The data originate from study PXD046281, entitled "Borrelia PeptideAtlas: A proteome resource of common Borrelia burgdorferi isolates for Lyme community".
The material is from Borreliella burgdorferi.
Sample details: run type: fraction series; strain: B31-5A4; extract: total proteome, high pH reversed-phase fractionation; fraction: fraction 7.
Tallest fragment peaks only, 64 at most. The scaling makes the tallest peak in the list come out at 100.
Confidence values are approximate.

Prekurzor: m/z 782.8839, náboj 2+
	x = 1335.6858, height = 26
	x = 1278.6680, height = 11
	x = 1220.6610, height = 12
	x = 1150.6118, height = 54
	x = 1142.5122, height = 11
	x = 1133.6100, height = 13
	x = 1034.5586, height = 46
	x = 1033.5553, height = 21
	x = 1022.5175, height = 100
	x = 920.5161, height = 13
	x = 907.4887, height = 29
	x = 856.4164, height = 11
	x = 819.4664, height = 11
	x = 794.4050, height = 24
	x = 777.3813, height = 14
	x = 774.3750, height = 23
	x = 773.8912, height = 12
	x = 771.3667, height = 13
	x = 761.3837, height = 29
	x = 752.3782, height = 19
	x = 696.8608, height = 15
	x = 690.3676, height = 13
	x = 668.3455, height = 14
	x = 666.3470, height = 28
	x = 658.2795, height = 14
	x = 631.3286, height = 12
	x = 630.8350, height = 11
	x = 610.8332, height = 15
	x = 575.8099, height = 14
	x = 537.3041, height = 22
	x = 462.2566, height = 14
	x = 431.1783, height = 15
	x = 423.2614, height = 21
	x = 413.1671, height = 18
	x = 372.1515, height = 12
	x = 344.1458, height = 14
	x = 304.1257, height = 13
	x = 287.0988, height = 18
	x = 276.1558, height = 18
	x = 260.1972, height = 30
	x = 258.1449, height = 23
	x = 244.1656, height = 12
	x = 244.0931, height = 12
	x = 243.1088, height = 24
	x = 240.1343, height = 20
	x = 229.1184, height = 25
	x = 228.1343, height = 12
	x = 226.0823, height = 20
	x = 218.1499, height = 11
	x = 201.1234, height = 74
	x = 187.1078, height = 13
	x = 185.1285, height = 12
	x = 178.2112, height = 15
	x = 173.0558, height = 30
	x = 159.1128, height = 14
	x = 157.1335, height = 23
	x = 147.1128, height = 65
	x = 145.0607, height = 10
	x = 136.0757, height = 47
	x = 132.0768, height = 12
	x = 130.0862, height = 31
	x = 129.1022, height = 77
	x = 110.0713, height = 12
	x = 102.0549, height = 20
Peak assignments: y1 +K 147.1128; y2 +L 260.1972; y3 +Y 423.2614; y4 +N 537.3041; y5 +E 666.3470; y6 +Q 794.4050; y7 +L 907.4887; y8 +D 1022.5175; y9 +K 1150.6118; y9^2 575.8099; y10 +Q 1278.6680; y1-H2O 129.1022; y1-NH3 130.0862; y6-NH3 777.3813; y10-H2O^2 630.8350; y10-NH3^2 631.3286; int. DL-CO 201.1234; int. DL 229.1184; int. N[Deamidated]Q 244.0931; int. QEN 372.1515; immonium E 102.0549; immonium Y 136.0757
Candidate: [Acetyl]-EN[Deamidated]QKDLQENYLK (80%); alternatively [Acetyl]-ENQKDLQENYLK with an M+1 precursor (10%)
Either deamidation, or the instrument picked a heavier isotope.